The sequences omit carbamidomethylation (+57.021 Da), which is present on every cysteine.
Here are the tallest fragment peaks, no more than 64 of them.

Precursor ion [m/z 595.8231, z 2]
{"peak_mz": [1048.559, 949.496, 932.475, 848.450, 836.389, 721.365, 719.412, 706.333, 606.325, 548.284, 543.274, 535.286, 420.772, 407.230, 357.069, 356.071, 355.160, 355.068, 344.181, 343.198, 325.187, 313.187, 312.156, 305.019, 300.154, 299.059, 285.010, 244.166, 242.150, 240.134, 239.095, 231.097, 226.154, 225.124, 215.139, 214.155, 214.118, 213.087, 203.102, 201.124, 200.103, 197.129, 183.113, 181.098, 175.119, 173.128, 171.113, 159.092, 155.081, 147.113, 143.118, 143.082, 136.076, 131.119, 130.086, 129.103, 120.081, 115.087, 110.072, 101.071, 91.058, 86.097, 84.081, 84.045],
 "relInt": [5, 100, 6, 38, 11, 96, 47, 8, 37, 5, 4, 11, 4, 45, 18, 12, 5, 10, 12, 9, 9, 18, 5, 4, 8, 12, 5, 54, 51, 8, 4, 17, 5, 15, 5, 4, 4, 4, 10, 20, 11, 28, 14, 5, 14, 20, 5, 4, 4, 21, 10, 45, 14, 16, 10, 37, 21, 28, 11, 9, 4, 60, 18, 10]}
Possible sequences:
  AAVTELAQYPK 0.99
Formula: C54H87N13O17; Precursor error: -2.2 ppm; Matched intensity: 70%; Backbone bonds with an ion: 9 of 10; Protein: Presequence protease, mitochondrial (BJF96_g1288, A0A2J8DGR9); Protein positions: 18-28; Measured neutral mass: 1189.632 Da; Residues whose order the peaks leave open: none
Matched peaks:
| m/z | ion |
|---|---|
| 949.496 | y(8) |
| 86.097 | imm. L/I |
| 244.166 | y(2) |
| 242.150 | b(3) |
| 719.412 | y(6) |
| 407.230 | y(3) |
| 143.082 | b(2) |
| 848.450 | y(7) |
| 129.103 | y(1)-H2O |
| 606.325 | y(5) |
| 115.087 | a(2) |
| 147.113 | y(1) |
| 201.124 | VT internal |
| 173.128 | VT-CO internal |
| 84.081 | imm. K-NH3 |
| 313.187 | LAQ internal |
| 231.097 | TE internal |
| 136.076 | imm. Y |
| 183.113 | VT-H2O internal |
| 344.181 | TEL internal |
| 535.286 | y(4) |
| 200.103 | AQ internal |
| 143.118 | AV-CO internal |
| 84.045 | imm. E-H2O |
| 130.086 | y(1)-NH3 |
| 203.102 | TE-CO internal |
| 325.187 | b(4)-H2O |
| 101.071 | imm. Q |
| 343.198 | b(4) |
| 932.475 | y(8)-NH3 |
| 171.113 | AV internal |
| 1048.559 | y(9) |
| 226.154 | y(2)-H2O |
| 213.087 | TE-H2O internal |
| 214.155 | a(3) |

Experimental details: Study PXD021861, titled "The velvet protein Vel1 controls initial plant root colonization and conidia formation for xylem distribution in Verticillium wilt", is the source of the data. The sample material stems from Verticillium dahliae JR2. Sample details: strain: JR2; material: mycelium; medium: potato dextrose medium; time: 72 h growth; extract: GFP-Trap affinity pull-down. Digest: trypsin. Spectrometer: Q Exactive HF. Processing: isotope clusters collapsed and converted to charge 1; other peaks left as measured.